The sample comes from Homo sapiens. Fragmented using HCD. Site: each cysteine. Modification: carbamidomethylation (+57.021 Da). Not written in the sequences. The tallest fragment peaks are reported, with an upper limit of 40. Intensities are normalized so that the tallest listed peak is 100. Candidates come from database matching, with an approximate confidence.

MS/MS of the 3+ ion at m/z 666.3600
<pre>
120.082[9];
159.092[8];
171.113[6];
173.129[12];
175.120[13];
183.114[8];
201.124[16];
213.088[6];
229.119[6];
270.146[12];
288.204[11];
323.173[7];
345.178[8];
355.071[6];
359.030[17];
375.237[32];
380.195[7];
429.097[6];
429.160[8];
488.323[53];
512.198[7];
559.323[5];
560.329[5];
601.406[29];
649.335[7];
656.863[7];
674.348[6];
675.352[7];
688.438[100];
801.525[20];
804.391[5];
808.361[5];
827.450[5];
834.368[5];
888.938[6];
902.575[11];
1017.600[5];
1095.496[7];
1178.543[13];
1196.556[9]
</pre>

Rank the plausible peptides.
- SSLGPGPAPDTDTLSLLSLR (confidence 0.98)

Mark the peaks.
y1	175.12
y2	288.20
y3	375.24
y4	488.32
y5	601.41
y6	688.44
y7	801.53
y8	902.58
y9	1017.60
b4	345.18
b12	1095.50
b13	1196.56
y12-H2O(2+)	656.86
b3-H2O	270.15
b8-H2O	649.34
b13-H2O	1178.54
internal-LG	171.11
internal-SL-CO	173.13
internal-SL-H2O	183.11
internal-SL	201.12
internal-PD	213.09
internal-PGPA	323.17

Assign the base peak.
m/z 688.438 represents y6, namely the last 6 residues (SLLSLR), charge 1+.